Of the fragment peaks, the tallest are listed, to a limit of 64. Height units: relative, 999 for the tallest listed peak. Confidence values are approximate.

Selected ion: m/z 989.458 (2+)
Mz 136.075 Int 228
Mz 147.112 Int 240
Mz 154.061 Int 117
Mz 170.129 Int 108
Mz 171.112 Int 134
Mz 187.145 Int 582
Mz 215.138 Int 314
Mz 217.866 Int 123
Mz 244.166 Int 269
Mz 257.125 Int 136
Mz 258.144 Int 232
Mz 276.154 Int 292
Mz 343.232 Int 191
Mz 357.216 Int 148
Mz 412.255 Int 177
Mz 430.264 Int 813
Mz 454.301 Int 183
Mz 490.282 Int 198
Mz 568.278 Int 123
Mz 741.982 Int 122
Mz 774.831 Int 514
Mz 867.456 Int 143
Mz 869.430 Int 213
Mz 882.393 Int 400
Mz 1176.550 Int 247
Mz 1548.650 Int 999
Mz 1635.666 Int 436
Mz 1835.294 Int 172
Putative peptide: TIKSPC(cam)DSGYSYETIEK [99%]
Chemical formula: C85H132N20O32S; Calculated monoisotopic mass: 1976.9037 Da; Share of listed intensity explained: 77%; Backbone bonds with an ion: 8 of 16; Taxon: Mus musculus; Neutral mass: 1976.901 Da; Order taken from the database: T1-I2, P5-D7, S8-Y10, S11-E13, T14-I15
Assignments: 147.112 (y1), 276.154 (y2), 490.282 (y4), 869.430 (y7), 1176.550 (y10), 1548.650 (y13), 774.831 (y13²⁺), 1635.666 (y14), 882.393 (y15²⁺), 215.138 (b2), 343.232 (b3), 430.264 (b4), 258.144 (y2-H2O), 412.255 (b4-H2O), 187.145 (a2), 136.075 (imm(Y))

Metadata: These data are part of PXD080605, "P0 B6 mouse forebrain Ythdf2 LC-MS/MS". In terms of species, the sample is from Mus musculus. Recorded for this sample: strain: C57BL/6; material: forebrain; time: postnatal day 0; genotype: wild type; treatment: Ythdf2 antibody pull-down; extract: co-immunoprecipitation, in-gel digest. The digest was prepared with trypsin. The instrument was Q Exactive Plus, and the fragmentation method was HCD.